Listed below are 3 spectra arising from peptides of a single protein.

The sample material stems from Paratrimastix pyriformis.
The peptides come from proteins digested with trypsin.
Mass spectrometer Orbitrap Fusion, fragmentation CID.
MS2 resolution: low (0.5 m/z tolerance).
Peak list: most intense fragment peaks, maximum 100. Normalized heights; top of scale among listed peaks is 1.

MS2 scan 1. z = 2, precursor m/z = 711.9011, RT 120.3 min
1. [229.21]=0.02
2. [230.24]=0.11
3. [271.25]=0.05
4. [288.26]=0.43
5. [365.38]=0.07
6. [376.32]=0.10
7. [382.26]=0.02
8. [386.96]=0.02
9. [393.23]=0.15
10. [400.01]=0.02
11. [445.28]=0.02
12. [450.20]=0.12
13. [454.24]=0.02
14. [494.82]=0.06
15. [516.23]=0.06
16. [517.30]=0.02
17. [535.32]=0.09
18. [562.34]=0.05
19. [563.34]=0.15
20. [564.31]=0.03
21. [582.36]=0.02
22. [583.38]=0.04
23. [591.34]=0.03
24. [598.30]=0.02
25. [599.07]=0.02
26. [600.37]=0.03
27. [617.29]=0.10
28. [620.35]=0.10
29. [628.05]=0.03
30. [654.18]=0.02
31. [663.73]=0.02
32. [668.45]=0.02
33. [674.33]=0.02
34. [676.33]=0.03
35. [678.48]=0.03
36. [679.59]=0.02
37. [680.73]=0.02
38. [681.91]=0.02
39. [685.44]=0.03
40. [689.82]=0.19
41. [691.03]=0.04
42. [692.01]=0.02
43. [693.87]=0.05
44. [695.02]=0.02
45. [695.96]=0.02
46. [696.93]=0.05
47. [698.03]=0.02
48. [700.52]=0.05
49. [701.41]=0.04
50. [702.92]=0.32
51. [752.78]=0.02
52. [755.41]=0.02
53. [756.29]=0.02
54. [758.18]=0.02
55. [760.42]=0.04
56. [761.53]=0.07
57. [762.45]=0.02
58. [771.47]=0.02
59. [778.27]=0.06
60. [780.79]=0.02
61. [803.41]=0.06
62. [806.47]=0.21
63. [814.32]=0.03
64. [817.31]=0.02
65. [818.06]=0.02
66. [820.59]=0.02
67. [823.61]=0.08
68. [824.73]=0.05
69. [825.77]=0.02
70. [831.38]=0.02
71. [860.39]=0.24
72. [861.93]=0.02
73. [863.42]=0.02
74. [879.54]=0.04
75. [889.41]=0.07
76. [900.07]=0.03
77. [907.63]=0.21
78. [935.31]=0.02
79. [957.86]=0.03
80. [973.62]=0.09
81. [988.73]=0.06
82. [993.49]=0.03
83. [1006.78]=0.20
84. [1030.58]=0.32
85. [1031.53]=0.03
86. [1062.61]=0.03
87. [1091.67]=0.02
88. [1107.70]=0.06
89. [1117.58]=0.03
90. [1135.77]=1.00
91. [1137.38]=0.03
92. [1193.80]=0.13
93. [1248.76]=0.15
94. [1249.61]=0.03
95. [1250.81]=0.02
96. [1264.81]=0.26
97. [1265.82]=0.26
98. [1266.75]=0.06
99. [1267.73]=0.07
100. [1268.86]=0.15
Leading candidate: [+229.1629]-YGLGWTVELR (0.99)
Ions assigned: [(288.26, "y2"), (617.29, "y5"), (803.41, "y6"), (860.39, "y7"), (973.62, "y8"), (1030.58, "y9"), (393.23, "b1"), (450.20, "b2"), (563.34, "b3"), (620.35, "b4"), (806.47, "b5"), (907.63, "b6"), (1006.78, "b7"), (1135.77, "b8"), (1248.76, "b9"), (271.25, "y2-NH3"), (600.37, "y5-NH3"), (889.41, "b6-H2O"), (1117.58, "b8-H2O"), (365.38, "a1"), (535.32, "a3"), (702.92, "precursor-H2O++"), (564.31, "b3 isotope"), (1031.53, "y9 isotope"), (1249.61, "b9 isotope")]

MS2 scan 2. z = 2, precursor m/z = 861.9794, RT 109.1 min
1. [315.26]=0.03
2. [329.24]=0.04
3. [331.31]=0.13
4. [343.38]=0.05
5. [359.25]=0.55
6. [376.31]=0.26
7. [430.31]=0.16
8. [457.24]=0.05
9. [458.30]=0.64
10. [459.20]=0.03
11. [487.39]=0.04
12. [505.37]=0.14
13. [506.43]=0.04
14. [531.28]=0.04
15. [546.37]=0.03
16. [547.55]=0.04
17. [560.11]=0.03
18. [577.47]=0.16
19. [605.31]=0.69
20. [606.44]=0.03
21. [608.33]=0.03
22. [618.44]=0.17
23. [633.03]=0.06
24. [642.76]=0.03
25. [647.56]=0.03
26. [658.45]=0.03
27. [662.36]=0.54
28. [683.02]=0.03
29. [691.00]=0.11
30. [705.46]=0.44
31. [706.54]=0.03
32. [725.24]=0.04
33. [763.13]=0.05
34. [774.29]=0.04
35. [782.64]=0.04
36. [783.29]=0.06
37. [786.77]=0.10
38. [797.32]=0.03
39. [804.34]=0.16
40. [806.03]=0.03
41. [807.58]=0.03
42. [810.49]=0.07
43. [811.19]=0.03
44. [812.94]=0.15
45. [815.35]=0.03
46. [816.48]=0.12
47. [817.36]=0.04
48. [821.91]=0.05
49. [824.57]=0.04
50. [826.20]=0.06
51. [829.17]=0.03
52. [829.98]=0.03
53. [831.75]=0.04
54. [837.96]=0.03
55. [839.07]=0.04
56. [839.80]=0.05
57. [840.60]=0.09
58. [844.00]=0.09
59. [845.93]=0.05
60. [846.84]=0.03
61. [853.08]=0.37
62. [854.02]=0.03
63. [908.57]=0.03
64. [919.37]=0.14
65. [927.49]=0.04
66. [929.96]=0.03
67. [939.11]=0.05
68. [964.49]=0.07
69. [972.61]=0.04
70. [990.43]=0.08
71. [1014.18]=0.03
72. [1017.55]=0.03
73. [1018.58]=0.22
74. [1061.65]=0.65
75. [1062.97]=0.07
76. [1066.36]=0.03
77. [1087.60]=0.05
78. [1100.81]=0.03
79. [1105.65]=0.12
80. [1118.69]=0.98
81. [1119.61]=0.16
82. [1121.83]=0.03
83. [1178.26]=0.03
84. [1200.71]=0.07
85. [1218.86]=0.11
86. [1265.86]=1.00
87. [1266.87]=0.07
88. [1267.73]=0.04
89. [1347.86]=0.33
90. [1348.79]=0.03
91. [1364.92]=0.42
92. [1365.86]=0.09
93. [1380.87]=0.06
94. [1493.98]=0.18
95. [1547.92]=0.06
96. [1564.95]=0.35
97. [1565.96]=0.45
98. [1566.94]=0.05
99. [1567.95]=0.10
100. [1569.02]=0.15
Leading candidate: [+229.1629]-EVFGPC[+57.0215]VSLEK[+229.1629] (0.99)
Ions assigned: [(376.31, "y1"), (505.37, "y2"), (618.44, "y3"), (705.46, "y4"), (804.34, "y5"), (964.49, "y6"), (1061.65, "y7"), (531.28, "y7++"), (1118.69, "y8"), (1265.86, "y9"), (1364.92, "y10"), (683.02, "y10++"), (359.25, "b1"), (458.30, "b2"), (605.31, "b3"), (662.36, "b4"), (919.37, "b6"), (1018.58, "b7"), (1105.65, "b8"), (1218.86, "b9"), (1347.86, "b10"), (487.39, "y2-H2O"), (1087.60, "b8-H2O"), (1200.71, "b9-H2O"), (331.31, "a1"), (430.31, "a2"), (577.47, "a3"), (853.08, "precursor-H2O++"), (459.20, "b2 isotope"), (506.43, "y2 isotope"), (606.44, "b3 isotope"), (706.54, "y4 isotope"), (1119.61, "y8 isotope"), (1266.87, "y9 isotope"), (1348.79, "b10 isotope"), (1365.86, "y10 isotope")]

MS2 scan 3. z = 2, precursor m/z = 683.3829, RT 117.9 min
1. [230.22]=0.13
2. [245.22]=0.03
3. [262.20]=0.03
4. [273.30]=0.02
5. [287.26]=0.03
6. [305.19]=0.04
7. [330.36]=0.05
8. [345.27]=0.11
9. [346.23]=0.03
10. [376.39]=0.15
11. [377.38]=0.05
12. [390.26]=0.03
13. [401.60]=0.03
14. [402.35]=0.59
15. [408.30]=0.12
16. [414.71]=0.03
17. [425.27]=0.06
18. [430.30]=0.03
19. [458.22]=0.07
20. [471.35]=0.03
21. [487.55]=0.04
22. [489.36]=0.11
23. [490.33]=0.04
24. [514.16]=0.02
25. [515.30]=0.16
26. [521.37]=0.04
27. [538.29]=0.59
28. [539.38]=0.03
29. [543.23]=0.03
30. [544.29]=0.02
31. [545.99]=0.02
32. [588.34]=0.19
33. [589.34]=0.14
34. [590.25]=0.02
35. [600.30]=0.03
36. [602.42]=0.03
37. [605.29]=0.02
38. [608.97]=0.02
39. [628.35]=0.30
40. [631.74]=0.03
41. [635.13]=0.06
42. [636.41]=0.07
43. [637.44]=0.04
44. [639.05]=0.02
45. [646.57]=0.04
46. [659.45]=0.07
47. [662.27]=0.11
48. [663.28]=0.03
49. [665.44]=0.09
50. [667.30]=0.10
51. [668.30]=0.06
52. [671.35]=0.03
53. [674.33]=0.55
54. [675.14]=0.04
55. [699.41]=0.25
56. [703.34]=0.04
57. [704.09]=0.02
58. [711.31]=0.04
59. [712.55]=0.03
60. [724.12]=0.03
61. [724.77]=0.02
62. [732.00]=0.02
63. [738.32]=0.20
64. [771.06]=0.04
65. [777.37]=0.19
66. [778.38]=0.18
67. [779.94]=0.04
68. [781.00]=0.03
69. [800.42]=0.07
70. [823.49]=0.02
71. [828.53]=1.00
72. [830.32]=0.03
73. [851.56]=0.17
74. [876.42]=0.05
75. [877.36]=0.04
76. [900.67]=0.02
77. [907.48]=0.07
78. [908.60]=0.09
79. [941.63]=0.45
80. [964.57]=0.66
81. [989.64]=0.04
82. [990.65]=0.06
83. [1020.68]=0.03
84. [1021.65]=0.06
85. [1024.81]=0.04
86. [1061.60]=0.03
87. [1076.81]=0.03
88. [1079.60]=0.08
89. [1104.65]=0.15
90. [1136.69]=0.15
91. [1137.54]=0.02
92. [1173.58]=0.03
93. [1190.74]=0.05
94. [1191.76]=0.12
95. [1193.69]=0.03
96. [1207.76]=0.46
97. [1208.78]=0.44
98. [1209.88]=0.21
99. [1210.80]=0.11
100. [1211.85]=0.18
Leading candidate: [+229.1629]-GDLLAEIYSR (0.99)
Ions assigned: [(262.20, "y2"), (425.27, "y3"), (538.29, "y4"), (667.30, "y5"), (738.32, "y6"), (851.56, "y7"), (964.57, "y8"), (1079.60, "y9"), (287.26, "b1"), (402.35, "b2"), (515.30, "b3"), (628.35, "b4"), (699.41, "b5"), (828.53, "b6"), (941.63, "b7"), (1104.65, "b8"), (1191.76, "b9"), (245.22, "y2-NH3"), (408.30, "y3-NH3"), (521.37, "y4-NH3"), (1061.60, "y9-H2O"), (1173.58, "b9-H2O"), (674.33, "precursor-H2O++"), (539.38, "y4 isotope"), (668.30, "y5 isotope")]

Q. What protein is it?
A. ATP-binding cassette sub-family A member 1 (PAPYR_655, A0ABQ8UU58).